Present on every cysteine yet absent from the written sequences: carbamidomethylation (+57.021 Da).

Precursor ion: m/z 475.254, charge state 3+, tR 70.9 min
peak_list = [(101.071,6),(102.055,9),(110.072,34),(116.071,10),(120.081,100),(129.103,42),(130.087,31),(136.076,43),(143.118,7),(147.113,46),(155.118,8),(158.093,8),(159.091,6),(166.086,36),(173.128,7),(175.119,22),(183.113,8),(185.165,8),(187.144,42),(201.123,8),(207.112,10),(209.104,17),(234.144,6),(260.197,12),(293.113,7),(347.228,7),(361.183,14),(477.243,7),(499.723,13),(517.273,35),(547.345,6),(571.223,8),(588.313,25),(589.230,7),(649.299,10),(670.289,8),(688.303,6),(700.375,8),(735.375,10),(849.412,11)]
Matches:
  AYREELDSITVK (90%)
Theoretical neutral mass: 1422.7355 Da; Explained intensity: 34%; Backbone bonds with an ion: 5 of 11; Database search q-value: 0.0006; Protein match: RNA helicase (ddx-46, Q965K2); Organism: Caenorhabditis elegans; Measured neutral mass: 1422.740 Da; Order not fixed by the main ion series: A1-R3, L6-D7, S8-I9, T10-V11
Annotated peaks: 102.055 [imm E] | 129.103 [y1-H2O] | 130.087 [y1-NH3] | 136.076 [imm Y] | 147.113 [y1] | 207.112 [a2] | 347.228 [y3] | 517.273 [y9^2+] | 547.345 [y5] | 649.299 [b5]

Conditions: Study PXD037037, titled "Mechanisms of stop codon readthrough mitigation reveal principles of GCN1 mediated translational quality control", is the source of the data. Organisms in this study: Caenorhabditis elegans and Homo sapiens. Proteolysis was carried out with trypsin. How were the spectra acquired? On Q Exactive HF, using HCD.